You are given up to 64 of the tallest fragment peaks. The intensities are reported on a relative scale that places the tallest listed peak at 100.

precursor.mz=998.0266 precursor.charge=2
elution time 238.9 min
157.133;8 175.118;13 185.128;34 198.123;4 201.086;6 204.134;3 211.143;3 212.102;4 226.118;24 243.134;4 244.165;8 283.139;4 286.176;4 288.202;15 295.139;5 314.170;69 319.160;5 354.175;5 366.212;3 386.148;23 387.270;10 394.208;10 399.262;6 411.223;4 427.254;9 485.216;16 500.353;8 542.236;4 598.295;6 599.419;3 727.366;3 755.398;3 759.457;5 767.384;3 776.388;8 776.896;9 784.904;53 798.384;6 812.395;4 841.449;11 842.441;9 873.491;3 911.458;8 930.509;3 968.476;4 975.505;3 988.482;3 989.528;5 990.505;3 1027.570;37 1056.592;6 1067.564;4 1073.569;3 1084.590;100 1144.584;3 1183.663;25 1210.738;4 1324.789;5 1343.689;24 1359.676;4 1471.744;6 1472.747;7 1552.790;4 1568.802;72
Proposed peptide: IAELPQC[Carbamidomethyl]VGPGNC[Carbamidomethyl]VLVLR (high, 99%)
Chemical formula: C86H147N25O25S2
Precursor mass error: -2.8 ppm
Explained intensity: 85%
Bond coverage: 16 of 17
From protein: Scm-like with four MBT domains protein 1 (SFMBT1, Q9UHJ3)
Protein positions: 522-539
Organism: Homo sapiens
Precursor neutral mass: 1994.039 Da
Stretches of unproven order: I1-A2
What each peak is:
- y1, 175.118
- y2, 288.202
- y3, 387.270
- y4, 500.353
- y5, 599.419
- y6, 759.457
- y7, 873.491
- y8, 930.509
- y9, 1027.570
- y10, 1084.590
- y11, 1183.663
- y12, 1343.689
- y13, 1471.744
- y14, 1568.802
- y14^2+, 784.904
- y15^2+, 841.449
- b2, 185.128
- b3, 314.170
- b4, 427.254
- b7, 812.395
- b8, 911.458
- b9, 968.476
- y10-NH3, 1067.564
- y14-NH3^2+, 776.388
- a2, 157.133
- a3, 286.176
- a4, 399.262
- internal PQ-CO, 198.123
- internal AE, 201.086
- internal LP, 211.143
- internal GPG, 212.102
- internal PQ, 226.118
- internal EL, 243.134
- internal PQC[Carbamidomethyl], 386.148
- internal AELP, 411.223
- internal PQC[Carbamidomethyl]V, 485.216
- internal PQC[Carbamidomethyl]VG, 542.236
- y14-NH3^2+ 13C, 776.896
- y13 13C, 1472.747

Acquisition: In terms of species, the sample is from Homo sapiens. Sample conditions: strain: K562; treatment: none (nuclear proteome); extract: nuclear extract, FASP digest; method: label-free, SAX fractionation; fraction: SAX pH 11. Digestion enzyme: trypsin. Fragmentation: HCD.